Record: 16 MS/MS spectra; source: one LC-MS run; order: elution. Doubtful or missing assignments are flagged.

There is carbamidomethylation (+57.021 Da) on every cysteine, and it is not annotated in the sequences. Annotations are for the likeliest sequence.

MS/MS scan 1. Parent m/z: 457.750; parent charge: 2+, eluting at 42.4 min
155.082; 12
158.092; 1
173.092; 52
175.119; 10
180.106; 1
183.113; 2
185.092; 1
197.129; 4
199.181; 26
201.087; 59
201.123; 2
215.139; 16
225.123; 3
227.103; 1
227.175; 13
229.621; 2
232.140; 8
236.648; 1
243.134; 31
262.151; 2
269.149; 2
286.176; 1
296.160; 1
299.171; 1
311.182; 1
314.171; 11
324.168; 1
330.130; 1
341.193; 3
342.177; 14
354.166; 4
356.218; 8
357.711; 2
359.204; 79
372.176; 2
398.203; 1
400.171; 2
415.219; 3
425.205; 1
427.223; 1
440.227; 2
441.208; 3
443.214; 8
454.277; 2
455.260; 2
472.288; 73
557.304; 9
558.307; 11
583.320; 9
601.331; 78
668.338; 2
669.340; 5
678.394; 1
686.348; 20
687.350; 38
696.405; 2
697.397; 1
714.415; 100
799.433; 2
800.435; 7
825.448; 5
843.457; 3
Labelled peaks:
* 175.119 = y1
* 262.151 = y2
* 359.204 = y3
* 472.288 = y4
* 236.648 = y4++
* 601.331 = y5
* 714.415 = y6
* 357.711 = y6++
* 843.457 = y7
* 201.087 = b2
* 314.171 = b3
* 443.214 = b4
* 158.092 = y1-NH3
* 341.193 = y3-H2O
* 342.177 = y3-NH3
* 454.277 = y4-H2O
* 455.260 = y4-NH3
* 583.320 = y5-H2O
* 696.405 = y6-H2O
* 825.448 = y7-H2O
* 296.160 = b3-H2O
* 425.205 = b4-H2O
* 173.092 = a2
* 286.176 = a3
* 415.219 = a4
* 185.092 = internal-PS
* 215.139 = internal-EL-CO
* 225.123 = internal-EL-H2O
* 243.134 = internal-EL
* 354.166 = internal-ELE-H2O
* 356.218 = internal-LEI
* 372.176 = internal-ELE
First choice: AELEIPSR (0.99)
Source protein: Cartilage intermediate layer protein 1 (CILP, O75339)
Residues: 599-606
Protein's organism: Homo sapiens
Stretches of unproven order: none

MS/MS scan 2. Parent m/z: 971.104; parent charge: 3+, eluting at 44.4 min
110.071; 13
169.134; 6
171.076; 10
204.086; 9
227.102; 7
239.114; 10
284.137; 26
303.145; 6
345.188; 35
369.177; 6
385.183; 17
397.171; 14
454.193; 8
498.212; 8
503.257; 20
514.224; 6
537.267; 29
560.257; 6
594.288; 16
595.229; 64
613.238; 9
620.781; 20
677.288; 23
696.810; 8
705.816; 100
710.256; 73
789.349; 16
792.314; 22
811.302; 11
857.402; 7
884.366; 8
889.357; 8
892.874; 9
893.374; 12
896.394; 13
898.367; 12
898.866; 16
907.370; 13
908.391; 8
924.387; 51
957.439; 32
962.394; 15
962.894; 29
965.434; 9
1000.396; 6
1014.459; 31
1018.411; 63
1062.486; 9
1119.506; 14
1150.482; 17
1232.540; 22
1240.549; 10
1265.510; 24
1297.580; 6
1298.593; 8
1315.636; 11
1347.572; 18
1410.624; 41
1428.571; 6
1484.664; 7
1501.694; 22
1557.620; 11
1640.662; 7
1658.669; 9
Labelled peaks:
* 345.188 = y3
* 503.257 = y5
* 789.349 = y8
* 957.439 = y10
* 1014.459 = y11
* 1240.549 = y13
* 620.781 = y13++
* 1297.580 = y14
* 1410.624 = y15
* 705.816 = y15++
* 171.076 = b2
* 537.267 = b6
* 594.288 = b7
* 1062.486 = b12
* 1119.506 = b13
* 1315.636 = b15
* 1501.694 = b17
* 696.810 = y15-H2O++
* 1298.593 = b15-NH3
* 1484.664 = b17-NH3
* 965.434 = precursor-NH3+++
* 397.171 = internal-EP[Oxidation]GP
* 454.193 = internal-P[Oxidation]GPEG
First choice: GP[Oxidation]P[Oxidation]GPVGPP[Oxidation]GSNGPVGEP[Oxidation]GPEGPAGNDGTP[Oxidation]GR (0.30); GPP[Oxidation]GP[Oxidation]VGPP[Oxidation]GSNGPVGEP[Oxidation]GPEGPAGNDGTP[Oxidation]GR (0.05); another sequence or form (0.65)
The peaks do not settle the modification site.

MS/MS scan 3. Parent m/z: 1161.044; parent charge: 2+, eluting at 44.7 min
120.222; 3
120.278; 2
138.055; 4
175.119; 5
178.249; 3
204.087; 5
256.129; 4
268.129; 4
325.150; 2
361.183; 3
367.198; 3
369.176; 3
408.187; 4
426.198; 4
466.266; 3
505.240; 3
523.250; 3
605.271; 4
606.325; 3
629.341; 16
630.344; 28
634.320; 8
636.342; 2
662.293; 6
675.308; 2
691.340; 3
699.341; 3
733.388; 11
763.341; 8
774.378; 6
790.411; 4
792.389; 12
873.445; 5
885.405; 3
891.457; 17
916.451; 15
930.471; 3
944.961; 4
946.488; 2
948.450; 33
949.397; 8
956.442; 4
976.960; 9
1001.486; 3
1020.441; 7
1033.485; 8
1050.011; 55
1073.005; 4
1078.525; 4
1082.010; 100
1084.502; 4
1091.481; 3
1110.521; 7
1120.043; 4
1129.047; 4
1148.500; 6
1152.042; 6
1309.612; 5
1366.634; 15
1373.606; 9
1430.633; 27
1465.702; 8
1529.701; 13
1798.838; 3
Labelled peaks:
* 175.119 = y1
* 361.183 = y3
* 605.271 = y5
* 662.293 = y6
* 763.341 = y7
* 949.397 = y9
* 1020.441 = y10
* 1091.481 = y11
* 1148.500 = y12
* 1373.606 = y14
* 1430.633 = y15
* 1529.701 = y16
* 1798.838 = y19
* 948.450 = y20++
* 976.960 = y21++
* 1033.485 = y22++
* 1082.010 = y23++
* 1110.521 = y24++
* 256.129 = b3
* 369.176 = b4
* 426.198 = b5
* 523.250 = b6
* 792.389 = b9
* 891.457 = b10
* 699.341 = y7-CH4SO
* 885.405 = y9-CH4SO
* 956.442 = y10-CH4SO
* 1084.502 = y12-CH4SO
* 1309.612 = y14-CH4SO
* 1366.634 = y15-CH4SO
* 1465.702 = y16-CH4SO
* 916.451 = y20-CH4SO++
* 944.961 = y21-CH4SO++
* 1001.486 = y22-CH4SO++
* 1050.011 = y23-CH4SO++
* 1073.005 = y23-H2O++
* 1078.525 = y24-CH4SO++
* 408.187 = b5-H2O
* 505.240 = b6-H2O
* 675.308 = b8-H2O
* 774.378 = b9-H2O
* 873.445 = b10-H2O
* 930.471 = b11-H2O
* 1129.047 = precursor-CH4SO++
* 1152.042 = precursor-H2O++
* 268.129 = internal-GPP[Oxidation]
* 325.150 = internal-GPP[Oxidation]G
* 367.198 = internal-PP[Oxidation]GV
* 466.266 = internal-PP[Oxidation]GVV
First choice: TGPP[Oxidation]GPP[Oxidation]GVVGPQGAAGETGPM[Oxidation]GER (0.55); TGPP[Oxidation]GPP[Oxidation]GVVGPQGAAGETGP[Oxidation]MGER (0.15); another sequence or form (0.30)
The peaks do not settle the modification site.

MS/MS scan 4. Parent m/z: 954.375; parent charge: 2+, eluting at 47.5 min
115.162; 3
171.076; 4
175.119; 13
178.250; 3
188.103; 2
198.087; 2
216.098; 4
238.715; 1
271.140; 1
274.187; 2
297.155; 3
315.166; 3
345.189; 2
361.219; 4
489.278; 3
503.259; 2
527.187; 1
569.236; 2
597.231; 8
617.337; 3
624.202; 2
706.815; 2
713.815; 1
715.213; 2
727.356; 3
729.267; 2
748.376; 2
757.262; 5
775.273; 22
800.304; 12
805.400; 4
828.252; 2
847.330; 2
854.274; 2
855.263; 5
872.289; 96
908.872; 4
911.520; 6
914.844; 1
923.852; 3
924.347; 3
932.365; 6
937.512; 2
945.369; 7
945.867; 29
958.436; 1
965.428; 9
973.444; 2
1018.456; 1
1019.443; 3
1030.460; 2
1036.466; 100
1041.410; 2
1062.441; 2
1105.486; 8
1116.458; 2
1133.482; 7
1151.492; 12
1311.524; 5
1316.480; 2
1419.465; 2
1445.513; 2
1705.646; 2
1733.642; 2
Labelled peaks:
* 175.119 = y1
* 274.187 = y2
* 361.219 = y3
* 489.278 = y4
* 617.337 = y5
* 748.376 = y6
* 805.400 = y7
* 965.428 = y8
* 1036.466 = y9
* 1151.492 = y10
* 1311.524 = y11
* 216.098 = b2
* 315.166 = b3
* 597.231 = b5
* 757.262 = b6
* 872.289 = b7
* 1419.465 = b12
* 1733.642 = b15
* 1018.456 = y9-H2O
* 1019.443 = y9-NH3
* 1133.482 = y10-H2O
* 1445.513 = y12-NH3
* 198.087 = b2-H2O
* 297.155 = b3-H2O
* 854.274 = b7-H2O
* 855.263 = b7-NH3
* 188.103 = a2
* 569.236 = a5
* 729.267 = a6
* 1705.646 = a15
* 945.369 = precursor-H2O++
* 945.867 = precursor-NH3++
First choice: NTVMECDACGMQQSVR and a sodium ion in place of a proton (+21.982 Da), position not fixed by the fragments (0.90)
Source protein: Cartilage oligomeric matrix protein (COMP, P49747)
Residues: 64-79
Protein's organism: Homo sapiens

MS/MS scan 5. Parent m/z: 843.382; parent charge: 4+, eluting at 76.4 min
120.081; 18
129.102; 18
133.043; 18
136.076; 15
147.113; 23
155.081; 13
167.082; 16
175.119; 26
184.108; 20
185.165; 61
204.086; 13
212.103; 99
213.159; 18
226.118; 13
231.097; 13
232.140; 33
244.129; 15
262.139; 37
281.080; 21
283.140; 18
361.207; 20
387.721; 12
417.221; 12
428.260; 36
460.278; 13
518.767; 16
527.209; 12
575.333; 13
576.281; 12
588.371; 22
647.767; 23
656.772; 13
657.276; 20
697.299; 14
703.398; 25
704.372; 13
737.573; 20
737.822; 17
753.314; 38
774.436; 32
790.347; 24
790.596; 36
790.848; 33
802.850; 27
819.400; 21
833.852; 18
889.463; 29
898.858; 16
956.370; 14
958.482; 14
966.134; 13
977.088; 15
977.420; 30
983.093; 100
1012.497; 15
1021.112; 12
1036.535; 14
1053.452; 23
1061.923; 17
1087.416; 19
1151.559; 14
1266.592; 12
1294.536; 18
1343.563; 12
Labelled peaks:
* 147.113 = y1
* 262.139 = y2
* 361.207 = y3
* 460.278 = y4
* 588.371 = y5
* 703.398 = y6
* 774.436 = y7
* 387.721 = y7++
* 889.463 = y8
* 1036.535 = y9
* 518.767 = y9++
* 1151.559 = y10
* 576.281 = y10++
* 1266.592 = y11
* 983.093 = y27+++
* 1021.112 = y28+++
* 1053.452 = y29+++
* 790.347 = y29++++
* 213.159 = b2
* 129.102 = y1-H2O
* 244.129 = y2-H2O
* 185.165 = a2
* 283.140 = internal-PGQ
* 527.209 = internal-PGQED
* 120.081 = imm F
* 133.043 = imm C(cam)
* 790.596 = y29++++ 13C
* 790.848 = y29++++ 13C2
First choice: LVPNPGQEDADRDGVGD[Dehydrated]VCQDDFDADKVVDK (0.10); LVPNPGQEDAD[Dehydrated]RDGVGDVCQDDFDADKVVDK (0.10); LVPNPGQEDADRD[Dehydrated]GVGDVCQDDFDADKVVDK (0.10); LVPNPGQED[Dehydrated]ADRDGVGDVCQDDFDADKVVDK (0.10); another sequence or form (0.60)
The peaks do not settle the modification site.

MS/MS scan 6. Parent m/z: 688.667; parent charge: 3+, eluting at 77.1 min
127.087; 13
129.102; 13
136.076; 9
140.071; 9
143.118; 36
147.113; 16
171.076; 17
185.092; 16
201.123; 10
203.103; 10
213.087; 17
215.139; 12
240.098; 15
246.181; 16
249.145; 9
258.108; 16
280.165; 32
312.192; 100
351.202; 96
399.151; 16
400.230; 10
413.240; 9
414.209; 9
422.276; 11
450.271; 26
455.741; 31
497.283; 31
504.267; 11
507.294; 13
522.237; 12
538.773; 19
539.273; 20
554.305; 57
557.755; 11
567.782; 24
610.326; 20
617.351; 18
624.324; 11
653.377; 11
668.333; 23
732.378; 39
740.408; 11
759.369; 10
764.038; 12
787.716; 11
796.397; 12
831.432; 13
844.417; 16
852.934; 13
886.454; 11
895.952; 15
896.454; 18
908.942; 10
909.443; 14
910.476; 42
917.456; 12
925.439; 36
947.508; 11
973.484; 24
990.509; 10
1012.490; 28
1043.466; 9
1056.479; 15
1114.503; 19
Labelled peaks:
* 147.113 = y1
* 246.181 = y2
* 504.267 = y4
* 617.351 = y5
* 732.378 = y6
* 990.509 = y8
* 852.934 = y14++
* 917.456 = y15++
* 129.102 = y1-H2O
* 886.454 = y7-NH3
* 973.484 = y8-NH3
* 759.369 = y12-NH3++
* 844.417 = y14-NH3++
* 908.942 = y15-NH3++
* 213.087 = b2-H2O
* 399.151 = b4-H2O
* 668.333 = b6-H2O
* 796.397 = b7-H2O
* 925.439 = b8-H2O
* 1056.479 = b9-H2O
* 203.103 = a2
* 414.209 = internal-RQE
* 909.443 = y15-NH3++ 13C
First choice: ETEGLRQEMSK[Carbamyl]DLEEVK (0.90)
Source protein: Apolipoprotein A-I (APOA1, P02647)
Residues: 102-118
Protein's organism: Homo sapiens
Stretches of unproven order: E1-T2, G4-M9, S10-K11

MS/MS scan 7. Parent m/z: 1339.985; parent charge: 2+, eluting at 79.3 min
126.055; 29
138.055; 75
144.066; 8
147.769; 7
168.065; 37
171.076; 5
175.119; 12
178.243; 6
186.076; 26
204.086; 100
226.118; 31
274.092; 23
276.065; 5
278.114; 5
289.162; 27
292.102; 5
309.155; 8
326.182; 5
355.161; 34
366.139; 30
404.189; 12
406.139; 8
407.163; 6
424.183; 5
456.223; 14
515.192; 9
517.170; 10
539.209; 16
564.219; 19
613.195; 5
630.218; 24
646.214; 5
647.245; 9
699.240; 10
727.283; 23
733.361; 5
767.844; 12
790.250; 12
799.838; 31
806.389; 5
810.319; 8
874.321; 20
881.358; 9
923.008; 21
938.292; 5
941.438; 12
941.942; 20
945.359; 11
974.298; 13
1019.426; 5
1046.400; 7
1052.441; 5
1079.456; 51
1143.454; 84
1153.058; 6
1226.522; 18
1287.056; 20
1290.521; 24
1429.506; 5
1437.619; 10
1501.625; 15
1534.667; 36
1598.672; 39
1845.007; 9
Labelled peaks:
* 175.119 = y1
* 289.162 = y2
* 404.189 = y3
* 564.219 = y4
* 727.283 = y5
* 874.321 = y6
* 945.359 = y7
* 1046.400 = y8
* 1143.454 = y9
* 1290.521 = y10
* 1501.625 = y12
* 1598.672 = y13
* 799.838 = y13++
* 276.065 = b2
* 517.170 = b4
* 646.214 = b5
* 810.319 = y6-CH4SO
* 881.358 = y7-CH4SO
* 1079.456 = y9-CH4SO
* 1226.522 = y10-CH4SO
* 1437.619 = y12-CH4SO
* 1534.667 = y13-CH4SO
* 767.844 = y13-CH4SO++
* 309.155 = internal-PPN
* 456.223 = internal-PPNF
First choice: DCP[Oxidation]QECDCPPNFPTAM[Oxidation]YCDNR (0.65); another sequence or form (0.35)

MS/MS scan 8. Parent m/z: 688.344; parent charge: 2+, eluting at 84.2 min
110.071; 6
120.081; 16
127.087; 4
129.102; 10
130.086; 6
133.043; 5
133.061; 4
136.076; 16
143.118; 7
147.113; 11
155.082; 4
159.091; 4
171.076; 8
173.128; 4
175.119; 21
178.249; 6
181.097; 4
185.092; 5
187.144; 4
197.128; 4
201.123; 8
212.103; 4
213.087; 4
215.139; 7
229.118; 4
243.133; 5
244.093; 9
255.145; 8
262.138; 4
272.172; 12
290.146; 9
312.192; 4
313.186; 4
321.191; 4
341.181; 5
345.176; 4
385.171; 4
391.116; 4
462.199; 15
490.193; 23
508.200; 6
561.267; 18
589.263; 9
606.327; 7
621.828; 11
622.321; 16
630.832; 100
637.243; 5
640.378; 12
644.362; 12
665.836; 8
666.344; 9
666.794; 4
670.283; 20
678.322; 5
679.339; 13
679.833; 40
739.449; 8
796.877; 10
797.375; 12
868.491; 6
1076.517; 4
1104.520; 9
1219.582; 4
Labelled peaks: no ion series assigned
First choice: not identified

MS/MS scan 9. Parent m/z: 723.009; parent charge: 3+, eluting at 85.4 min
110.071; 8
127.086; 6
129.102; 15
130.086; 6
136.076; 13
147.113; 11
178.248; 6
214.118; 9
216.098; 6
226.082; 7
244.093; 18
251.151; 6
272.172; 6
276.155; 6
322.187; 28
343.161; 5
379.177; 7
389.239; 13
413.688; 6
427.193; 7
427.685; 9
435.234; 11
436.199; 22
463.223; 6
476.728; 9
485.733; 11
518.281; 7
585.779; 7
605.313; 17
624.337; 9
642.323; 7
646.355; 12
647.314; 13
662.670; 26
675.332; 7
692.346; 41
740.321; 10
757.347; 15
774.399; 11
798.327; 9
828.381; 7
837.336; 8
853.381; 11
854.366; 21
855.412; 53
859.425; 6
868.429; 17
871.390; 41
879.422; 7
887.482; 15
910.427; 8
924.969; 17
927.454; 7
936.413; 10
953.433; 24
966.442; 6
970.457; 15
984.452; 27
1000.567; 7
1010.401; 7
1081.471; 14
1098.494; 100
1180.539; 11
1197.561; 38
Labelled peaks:
* 147.113 = y1
* 276.155 = y2
* 389.239 = y3
* 518.281 = y4
* 605.313 = y5
* 692.346 = y6
* 855.412 = y7
* 984.452 = y8
* 1098.494 = y9
* 1197.561 = y10
* 757.347 = b6
* 379.177 = b6++
* 871.390 = b7
* 436.199 = b7++
* 970.457 = b8
* 485.733 = b8++
* 129.102 = y1-H2O
* 130.086 = y1-NH3
* 966.442 = y8-H2O
* 1081.471 = y9-NH3
* 1180.539 = y10-NH3
* 740.321 = b6-NH3
* 853.381 = b7-H2O
* 854.366 = b7-NH3
* 427.193 = b7-H2O++
* 427.685 = b7-NH3++
* 953.433 = b8-NH3
* 476.728 = b8-H2O++
* 214.118 = internal-NV
* 216.098 = internal-NE-CO
* 226.082 = internal-NE-H2O
* 244.093 = internal-NE
* 343.161 = internal-ENV
* 136.076 = imm Y
First choice: QVK[Carbamyl]DNENVVNEYSSELEK (0.45); [Carbamyl]-QVKDNENVVNEYSSELEK (0.40); another sequence or form (0.15)
The peaks do not settle the modification site.
Source protein: Fibrinogen beta chain (FGB, P02675)
Residues: 161-178
Protein's organism: Homo sapiens

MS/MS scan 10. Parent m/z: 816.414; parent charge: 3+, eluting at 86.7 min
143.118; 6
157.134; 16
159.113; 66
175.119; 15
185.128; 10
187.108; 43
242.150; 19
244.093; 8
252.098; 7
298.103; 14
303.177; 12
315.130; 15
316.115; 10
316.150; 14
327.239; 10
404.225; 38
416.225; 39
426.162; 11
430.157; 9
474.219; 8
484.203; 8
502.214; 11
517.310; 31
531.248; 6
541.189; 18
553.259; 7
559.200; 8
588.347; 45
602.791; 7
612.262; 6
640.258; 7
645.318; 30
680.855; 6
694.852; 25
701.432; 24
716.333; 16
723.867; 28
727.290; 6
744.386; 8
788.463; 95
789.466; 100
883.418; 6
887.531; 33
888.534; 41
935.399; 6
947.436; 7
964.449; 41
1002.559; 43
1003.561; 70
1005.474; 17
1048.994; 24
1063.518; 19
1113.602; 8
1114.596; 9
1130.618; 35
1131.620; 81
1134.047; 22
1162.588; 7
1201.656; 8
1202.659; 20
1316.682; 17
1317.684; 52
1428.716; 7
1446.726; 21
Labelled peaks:
* 175.119 = y1
* 404.225 = y4
* 244.093 = b3
First choice: EGGQTAPASTRLFQ[Deamidated]VRANSAGATR (0.15); EGGQTAPASTRLFQVRAN[Deamidated]SAGATR (0.15); EGGQ[Deamidated]TAPASTRLFQVRANSAGATR (0.10); another sequence or form (0.60)

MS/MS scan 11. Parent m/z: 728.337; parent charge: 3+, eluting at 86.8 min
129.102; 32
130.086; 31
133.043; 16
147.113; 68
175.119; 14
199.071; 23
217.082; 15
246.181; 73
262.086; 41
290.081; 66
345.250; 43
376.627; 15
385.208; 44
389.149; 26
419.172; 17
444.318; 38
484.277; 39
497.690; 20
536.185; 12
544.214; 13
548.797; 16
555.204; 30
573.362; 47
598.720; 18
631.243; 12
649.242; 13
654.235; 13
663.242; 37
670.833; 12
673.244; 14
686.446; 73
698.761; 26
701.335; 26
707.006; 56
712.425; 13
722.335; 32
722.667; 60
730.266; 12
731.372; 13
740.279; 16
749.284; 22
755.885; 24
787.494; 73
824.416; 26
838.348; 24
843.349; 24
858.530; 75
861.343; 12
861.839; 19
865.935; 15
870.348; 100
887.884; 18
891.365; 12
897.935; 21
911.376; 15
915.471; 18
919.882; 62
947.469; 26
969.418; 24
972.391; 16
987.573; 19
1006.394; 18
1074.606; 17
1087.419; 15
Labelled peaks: no ion series assigned
First choice: unknown

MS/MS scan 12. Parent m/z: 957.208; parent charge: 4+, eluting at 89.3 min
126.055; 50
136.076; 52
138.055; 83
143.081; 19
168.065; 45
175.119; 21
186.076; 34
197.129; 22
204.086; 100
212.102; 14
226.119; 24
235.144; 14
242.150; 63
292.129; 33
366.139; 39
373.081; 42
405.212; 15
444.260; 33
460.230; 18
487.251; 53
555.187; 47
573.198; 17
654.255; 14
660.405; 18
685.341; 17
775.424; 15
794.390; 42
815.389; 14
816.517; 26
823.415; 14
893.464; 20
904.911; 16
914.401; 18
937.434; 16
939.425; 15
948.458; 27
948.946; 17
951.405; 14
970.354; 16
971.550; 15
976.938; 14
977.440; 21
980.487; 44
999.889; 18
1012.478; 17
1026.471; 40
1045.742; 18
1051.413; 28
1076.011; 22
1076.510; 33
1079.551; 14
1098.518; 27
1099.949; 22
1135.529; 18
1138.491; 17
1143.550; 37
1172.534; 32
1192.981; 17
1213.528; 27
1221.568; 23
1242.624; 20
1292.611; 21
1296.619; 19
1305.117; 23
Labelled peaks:
* 794.390 = y6
* 893.464 = y7
* 980.487 = y8
* 1143.550 = y9
* 1242.624 = y10
* 1305.117 = y23++
* 1098.518 = y29+++
* 143.081 = b2
* 242.150 = b3
* 405.212 = b4
* 1292.611 = b24++
* 1296.619 = y23-NH3++
* 460.230 = internal-PQPH
* 685.341 = internal-PQPHPQ
* 136.076 = imm Y
First choice: AAVYQPQPHPQPPPYGHCVTDSGVVYSVGM[Dioxidation]QWLK (0.20); AAVYQPQPHPQPPPYGHCVTDSGVVYSVGMQW[Dioxidation]LK (0.20); another sequence or form (0.60)
The peaks do not settle the modification site.

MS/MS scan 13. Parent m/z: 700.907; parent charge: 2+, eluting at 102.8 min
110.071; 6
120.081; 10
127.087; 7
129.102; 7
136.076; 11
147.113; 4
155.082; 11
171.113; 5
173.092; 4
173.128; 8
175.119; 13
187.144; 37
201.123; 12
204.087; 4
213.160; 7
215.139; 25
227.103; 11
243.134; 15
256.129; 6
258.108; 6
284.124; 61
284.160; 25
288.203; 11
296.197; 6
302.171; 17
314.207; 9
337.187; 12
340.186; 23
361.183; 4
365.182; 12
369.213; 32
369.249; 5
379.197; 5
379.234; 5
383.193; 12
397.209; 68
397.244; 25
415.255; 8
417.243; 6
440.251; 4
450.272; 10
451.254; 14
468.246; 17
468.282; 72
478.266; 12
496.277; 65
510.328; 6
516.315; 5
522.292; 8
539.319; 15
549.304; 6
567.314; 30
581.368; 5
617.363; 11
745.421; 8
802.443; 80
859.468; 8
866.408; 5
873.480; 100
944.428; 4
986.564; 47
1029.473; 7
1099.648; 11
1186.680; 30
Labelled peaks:
* 175.119 = y1
* 288.203 = y2
* 417.243 = y3
* 516.315 = y4
* 617.363 = y5
* 745.421 = y6
* 802.443 = y7
* 873.480 = y8
* 986.564 = y9
* 1099.648 = y10
* 1186.680 = y11
* 215.139 = b2
* 302.171 = b3
* 415.255 = b4
* 284.160 = b3-H2O
* 397.244 = b4-H2O
* 510.328 = b5-H2O
* 581.368 = b6-H2O
* 187.144 = a2
* 173.128 = internal-LS-CO
* 201.123 = internal-LS
* 243.134 = internal-EL
* 296.197 = internal-LSL-H2O
* 314.207 = internal-LSL
First choice: TLSLLAGQTVELR (0.99)
Source protein: Platelet-derived growth factor receptor-like protein (PDGFRL, Q15198)
Residues: 83-95
Protein's organism: Homo sapiens
Stretches of unproven order: T1-L2

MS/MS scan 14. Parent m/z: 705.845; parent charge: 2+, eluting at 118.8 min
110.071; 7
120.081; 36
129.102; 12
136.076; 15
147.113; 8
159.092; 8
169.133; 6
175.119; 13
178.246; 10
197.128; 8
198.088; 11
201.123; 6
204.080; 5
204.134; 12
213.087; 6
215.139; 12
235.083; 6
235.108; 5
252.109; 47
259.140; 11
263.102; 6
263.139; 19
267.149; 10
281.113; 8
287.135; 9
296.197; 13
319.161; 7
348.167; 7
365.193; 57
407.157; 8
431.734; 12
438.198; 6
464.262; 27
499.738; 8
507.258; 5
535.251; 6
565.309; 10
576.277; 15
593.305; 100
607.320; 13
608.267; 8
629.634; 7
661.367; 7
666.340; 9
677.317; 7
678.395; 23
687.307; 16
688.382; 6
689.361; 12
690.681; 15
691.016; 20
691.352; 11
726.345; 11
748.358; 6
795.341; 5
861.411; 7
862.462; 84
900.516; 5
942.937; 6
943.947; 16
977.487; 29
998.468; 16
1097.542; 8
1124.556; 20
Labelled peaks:
* 175.119 = y1
* 666.340 = y5
* 862.462 = y7
* 431.734 = y7++
* 977.487 = y8
* 1124.556 = y9
* 287.135 = b4
* 198.088 = b3-H2O
* 259.140 = a4
* 120.081 = imm F
First choice: GTGAFDPVCAFIR (0.90)
Source protein: Semaphorin-3E (SEMA3E, O15041)
Residues: 134-146
Protein's organism: Homo sapiens
Stretches of unproven order: G1-A4, P7-V8, C9-I12

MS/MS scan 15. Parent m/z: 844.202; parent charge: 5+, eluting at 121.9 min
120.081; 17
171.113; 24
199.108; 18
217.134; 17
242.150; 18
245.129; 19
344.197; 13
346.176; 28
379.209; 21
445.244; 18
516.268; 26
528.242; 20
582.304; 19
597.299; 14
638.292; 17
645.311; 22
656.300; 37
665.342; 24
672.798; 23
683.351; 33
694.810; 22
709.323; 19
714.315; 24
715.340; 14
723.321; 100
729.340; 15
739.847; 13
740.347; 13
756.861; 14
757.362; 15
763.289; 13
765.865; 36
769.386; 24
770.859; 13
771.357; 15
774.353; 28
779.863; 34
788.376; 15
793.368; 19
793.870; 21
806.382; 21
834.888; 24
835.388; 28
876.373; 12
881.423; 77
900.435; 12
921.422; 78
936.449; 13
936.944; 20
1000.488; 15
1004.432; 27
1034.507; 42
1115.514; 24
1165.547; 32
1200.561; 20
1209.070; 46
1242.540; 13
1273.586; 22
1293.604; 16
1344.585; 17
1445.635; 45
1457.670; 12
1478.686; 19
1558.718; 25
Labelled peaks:
* 379.209 = y3
* 516.268 = y4
* 645.311 = y5
* 774.353 = y6
* 921.422 = y7
* 1034.507 = y8
* 1165.547 = y9
* 1293.604 = y10
* 1478.686 = y12
* 739.847 = y12++
* 881.423 = y15++
* 1209.070 = y22++
* 806.382 = y22+++
* 199.108 = b2
* 346.176 = b3
* 445.244 = b4
* 683.351 = b6
* 1000.488 = b9
* 1115.514 = b10
* 1273.586 = b12
* 694.810 = b13++
* 1445.635 = b14
* 723.321 = b14++
* 1558.718 = b15
* 779.863 = b15++
* 900.435 = b17++
* 936.449 = y16-H2O++
* 936.944 = y16-NH3++
* 1200.561 = y22-NH3++
* 665.342 = b6-H2O
* 714.315 = b14-H2O++
* 770.859 = b15-H2O++
* 771.357 = b15-NH3++
* 834.888 = b16-H2O++
* 171.113 = a2
* 217.134 = internal-PF-CO
* 242.150 = internal-IQ
* 245.129 = internal-PF
* 344.197 = internal-PFV
* 528.242 = internal-PGTSGQ
* 582.304 = internal-PFVTH
* 597.299 = internal-PSVGQQ
* 120.081 = imm F
* 740.347 = y12++ 13C
* 835.388 = b16-H2O++ 13C
First choice: TPFVTHPGYDTGN[Deamidated]GIQLPGTSGQQPSVGQQMIFEEHGFR with an M+1 precursor (0.90)
Source protein: Fibronectin (FN1, P02751)
Residues: 2111-2149
Protein's organism: Homo sapiens
Stretches of unproven order: T1-P2, T5-H6, P7-Y9, T11-G12, Q16-L17, P18-Q24, P25-V27, G28-Q29, G37-R39

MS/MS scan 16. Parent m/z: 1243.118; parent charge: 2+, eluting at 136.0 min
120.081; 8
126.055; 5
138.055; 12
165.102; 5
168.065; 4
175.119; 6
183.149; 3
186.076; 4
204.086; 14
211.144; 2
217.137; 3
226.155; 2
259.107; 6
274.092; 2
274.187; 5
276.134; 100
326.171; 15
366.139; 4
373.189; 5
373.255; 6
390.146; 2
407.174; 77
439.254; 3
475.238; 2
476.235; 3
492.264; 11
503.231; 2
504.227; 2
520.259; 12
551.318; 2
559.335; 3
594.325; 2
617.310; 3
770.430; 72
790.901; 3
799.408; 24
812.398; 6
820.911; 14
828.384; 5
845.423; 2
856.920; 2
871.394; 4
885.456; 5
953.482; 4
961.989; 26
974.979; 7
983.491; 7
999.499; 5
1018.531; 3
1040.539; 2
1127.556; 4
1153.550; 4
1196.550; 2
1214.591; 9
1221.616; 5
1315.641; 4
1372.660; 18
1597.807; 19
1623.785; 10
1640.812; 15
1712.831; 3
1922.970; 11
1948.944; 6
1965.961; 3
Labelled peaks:
* 175.119 = y1
* 274.187 = y2
* 373.255 = y3
* 559.335 = y4
* 770.430 = y6
* 885.456 = y7
* 999.499 = y8
* 1127.556 = y9
* 1214.591 = y10
* 1315.641 = y11
* 1372.660 = y12
* 1640.812 = y14
* 820.911 = y14++
* 1965.961 = y17
* 983.491 = y17++
* 276.134 = b2
* 407.174 = b3
* 520.259 = b4
* 617.310 = b5
* 845.423 = b7
* 1623.785 = y14-NH3
* 812.398 = y14-NH3++
* 1948.944 = y17-NH3
* 974.979 = y17-NH3++
* 259.107 = b2-NH3
* 390.146 = b3-NH3
* 503.231 = b4-NH3
* 492.264 = a4
* 183.149 = internal-IP-CO
* 211.144 = internal-IP
* 326.171 = internal-PLD
* 373.189 = internal-QMI
* 439.254 = internal-IPLD
* 594.325 = internal-PLDPK[Carbamyl]
* 120.081 = imm F
First choice: FQMIPLDPK[Carbamyl]GTSQNDPNWVVR (0.90)
Source protein: Thrombospondin-1 (THBS1, P07996)
Residues: 960-980
Protein's organism: Homo sapiens
Stretches of unproven order: F1-Q2, L6-D7, P8-K9, P16-N17

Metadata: The sample was prepared from Homo sapiens. Conditions of this sample: material: intervertebral disc; extract: 4M guanidine hydrochloride extract, tryptic peptides; fraction: high pH reversed-phase fraction 2. Enzyme: trypsin. Measured on Orbitrap Fusion Lumos (HCD).